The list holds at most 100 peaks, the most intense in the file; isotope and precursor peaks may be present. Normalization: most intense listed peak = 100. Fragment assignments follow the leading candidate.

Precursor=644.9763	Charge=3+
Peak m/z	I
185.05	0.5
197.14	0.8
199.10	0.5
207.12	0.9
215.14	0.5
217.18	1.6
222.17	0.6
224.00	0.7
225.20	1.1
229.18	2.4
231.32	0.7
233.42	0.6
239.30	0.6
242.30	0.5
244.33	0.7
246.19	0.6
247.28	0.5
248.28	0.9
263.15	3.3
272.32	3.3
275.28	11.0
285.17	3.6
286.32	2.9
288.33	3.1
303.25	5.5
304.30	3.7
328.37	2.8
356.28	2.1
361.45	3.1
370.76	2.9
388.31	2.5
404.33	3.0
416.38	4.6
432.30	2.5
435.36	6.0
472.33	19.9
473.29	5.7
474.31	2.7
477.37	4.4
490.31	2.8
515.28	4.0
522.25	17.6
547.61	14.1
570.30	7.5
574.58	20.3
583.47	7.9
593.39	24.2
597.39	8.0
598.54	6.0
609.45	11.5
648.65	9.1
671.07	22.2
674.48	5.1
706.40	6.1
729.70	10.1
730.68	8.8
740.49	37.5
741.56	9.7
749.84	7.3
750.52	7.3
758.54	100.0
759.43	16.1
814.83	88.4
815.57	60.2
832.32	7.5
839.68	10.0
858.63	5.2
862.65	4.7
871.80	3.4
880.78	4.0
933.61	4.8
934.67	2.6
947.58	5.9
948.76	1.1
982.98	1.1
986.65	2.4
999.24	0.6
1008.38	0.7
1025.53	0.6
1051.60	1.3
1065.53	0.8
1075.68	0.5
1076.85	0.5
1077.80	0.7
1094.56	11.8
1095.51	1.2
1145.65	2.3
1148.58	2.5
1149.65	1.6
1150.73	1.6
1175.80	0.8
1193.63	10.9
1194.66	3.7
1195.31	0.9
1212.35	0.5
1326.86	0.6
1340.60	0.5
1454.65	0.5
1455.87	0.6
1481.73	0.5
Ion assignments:
288.33: y2
370.76: y6++
435.36: y3
472.33: b4-H2O
473.29: b4-H2O isotope
490.31: b4
522.25: y4
547.61: b9++
593.39: y5
597.39: b10++
671.07: b11++
706.40: b12++
740.49: y6
741.56: y6 isotope
749.84: b13++
815.57: y13++
832.32: b7
839.68: y7
947.58: b8
948.76: b8 isotope
986.65: y8
1094.56: b9
1095.51: b9 isotope
1193.63: b10
1194.66: b10 isotope
Candidates, best first: {"FGVE[+57.0215]QDVDM[+15.9949]VFASFIR": "55%", "FGVEQD[+57.0215]VDM[+15.9949]VFASFIR": "10%", "[+57.0215]-FGVEQDVDM[+15.9949]VFASFIR": "5%"}
The doubt is over which residue is modified.
Measured neutral mass: 1931.907 Da

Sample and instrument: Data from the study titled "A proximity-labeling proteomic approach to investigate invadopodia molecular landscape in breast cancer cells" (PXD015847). The sample under study is from Homo sapiens. Experimental condition: strain: MDA-MB-231; material: cells; extract: avidin pulldown of biotinylated proteins. Digested with trypsin. Recorded on LTQ Orbitrap Velos. Fragment masses are of low resolution, good to about 0.5 m/z.